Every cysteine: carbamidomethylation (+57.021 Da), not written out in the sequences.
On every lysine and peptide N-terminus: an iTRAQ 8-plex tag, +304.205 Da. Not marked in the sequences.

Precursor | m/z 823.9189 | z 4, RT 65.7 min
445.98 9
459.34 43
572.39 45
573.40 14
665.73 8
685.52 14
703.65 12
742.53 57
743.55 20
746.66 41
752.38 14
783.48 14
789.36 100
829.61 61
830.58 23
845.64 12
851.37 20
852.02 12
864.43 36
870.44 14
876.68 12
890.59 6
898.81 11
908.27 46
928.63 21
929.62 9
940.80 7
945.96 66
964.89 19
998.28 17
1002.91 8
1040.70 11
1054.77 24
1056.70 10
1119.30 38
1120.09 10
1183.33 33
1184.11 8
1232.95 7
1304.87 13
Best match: RVTNDARENEM(+15.99)DENLEQVSGIIGNLR (99%)
Molecular formula: C127[13C]7H226N43[15N]O50S
Monoisotopic mass: 3291.6420 Da
Precursor mass error: +1.4 ppm
Matched intensity: 82%
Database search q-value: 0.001
Protein: Synaptosomal-associated protein 25 (Snap25, P60881)
Protein positions: 136-161
Fragment matches:
445.98	b5^2
459.34	y4
572.39	y5
573.40	y5 M+1
665.73	b14^3
685.52	y6
703.65	b15^3
742.53	y7
743.55	y7 M+1
746.66	b16^3
789.36	b17^3
829.61	y8
830.58	y8 M+1
851.37	b19^3
870.44	b20^3
876.68	b12^2
890.59	b5
928.63	y9
929.62	y9 M+1
940.80	b13^2
945.96	b22^3
964.89	b23^3
998.28	b14^2
1002.91	b24^3
1054.77	b15^2
1056.70	y10
1119.30	b16^2
1183.33	b17^2
1232.95	b18^2
1304.87	b20^2

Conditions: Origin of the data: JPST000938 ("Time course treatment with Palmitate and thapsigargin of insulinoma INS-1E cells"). In terms of species, the sample is from Rattus rattus. Recorded for this sample: material: INS-1E insulinoma cells; strain: INS-1E. Protease used: trypsin. Spectra were recorded on LTQ Orbitrap Velos using CID fragmentation. Fragment tolerance: 0.5 m/z.